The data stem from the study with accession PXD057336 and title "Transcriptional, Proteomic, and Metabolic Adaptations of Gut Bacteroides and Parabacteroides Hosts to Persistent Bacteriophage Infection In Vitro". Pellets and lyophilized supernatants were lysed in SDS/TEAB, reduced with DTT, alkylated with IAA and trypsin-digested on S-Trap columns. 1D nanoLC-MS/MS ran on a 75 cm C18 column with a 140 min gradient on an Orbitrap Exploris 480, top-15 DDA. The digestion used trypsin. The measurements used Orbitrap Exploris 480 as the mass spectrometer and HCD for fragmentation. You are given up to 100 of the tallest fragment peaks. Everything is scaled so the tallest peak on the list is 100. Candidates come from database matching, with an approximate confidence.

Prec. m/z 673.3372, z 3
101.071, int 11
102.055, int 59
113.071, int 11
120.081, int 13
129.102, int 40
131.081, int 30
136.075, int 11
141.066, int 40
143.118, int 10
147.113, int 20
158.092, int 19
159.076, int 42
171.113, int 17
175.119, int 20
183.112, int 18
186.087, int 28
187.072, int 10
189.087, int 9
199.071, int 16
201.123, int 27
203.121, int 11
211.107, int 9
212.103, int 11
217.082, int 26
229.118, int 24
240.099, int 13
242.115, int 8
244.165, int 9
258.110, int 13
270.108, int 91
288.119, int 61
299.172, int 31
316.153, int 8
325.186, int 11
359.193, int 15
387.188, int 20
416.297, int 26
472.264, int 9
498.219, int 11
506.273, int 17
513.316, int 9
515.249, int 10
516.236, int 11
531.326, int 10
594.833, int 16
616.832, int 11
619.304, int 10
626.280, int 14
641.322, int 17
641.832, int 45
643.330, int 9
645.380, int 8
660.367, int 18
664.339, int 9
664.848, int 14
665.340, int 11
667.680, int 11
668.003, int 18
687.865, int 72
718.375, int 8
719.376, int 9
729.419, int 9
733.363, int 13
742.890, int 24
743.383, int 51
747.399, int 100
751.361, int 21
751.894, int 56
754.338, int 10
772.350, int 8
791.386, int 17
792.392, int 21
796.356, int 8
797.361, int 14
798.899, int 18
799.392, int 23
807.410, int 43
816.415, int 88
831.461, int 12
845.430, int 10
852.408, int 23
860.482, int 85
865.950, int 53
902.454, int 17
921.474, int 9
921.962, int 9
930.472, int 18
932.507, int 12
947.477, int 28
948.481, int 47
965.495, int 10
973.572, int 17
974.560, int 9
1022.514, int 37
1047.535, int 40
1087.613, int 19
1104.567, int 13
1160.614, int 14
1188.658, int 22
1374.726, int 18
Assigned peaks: 747.399 [y6], 270.108 [b3-H2O], 816.415 [y14 2+], 860.482 [y7], 687.865 [y12 2+], 288.119 [b3], 102.055 [imm(E)], 751.894 [y13 2+], 865.950 [y15 2+], 743.383 [y13-NH3 2+], 807.410 [y14-H2O 2+], 159.076 [b2], 141.066 [b2-H2O], 129.102 [y1-H2O], 131.081 [a2], 186.087 [int. QG], 201.123 [int. IS], 217.082 [int. SE], 416.297 [y3], 229.118 [int. EV], 742.890 [y13-H2O 2+], 1188.658 [y10], 387.188 [b4], 147.113 [y1], 158.092 [int. QG-CO], 1087.613 [y9], 660.367 [y5], 1374.726 [y12], 930.472 [y16 2+], 183.112 [int. IS-H2O], 973.572 [y8], 199.071 [int. SE-H2O], 594.833 [y10 2+], 359.193 [a4], 626.280 [b6-H2O], 258.110 [int. EQ], 240.099 [int. EQ-H2O], 498.219 [b5-H2O], 101.071 [imm(Q)], 531.326 [y4], 187.072 [int. GE], 921.962 [y16-NH3 2+], 189.087 [int. SE-CO], 513.316 [y4-H2O], 211.107 [int. EV-H2O], 921.474 [y16-H2O 2+], 316.153 [int. SEV]
Shortlist: {"ASEVEQGETNIISEDLRK": 0.99}
Mods: none
Calculated monoisotopic mass: 2016.9964 Da
Precursor error: -3.3 ppm
Explained intensity: 64%
Measured neutral mass: 2016.990 Da
Order not fixed by the main ion series: A1-S2, G7-E8, L16-R17
Likely also present: VAAGVGVTADTLDR, 2+, precursor 672.86. Ions: 171.113 [b2], 175.119 [y1], 299.172 [b4], 619.304 [y5], 791.386 [y7], 947.477 [y9]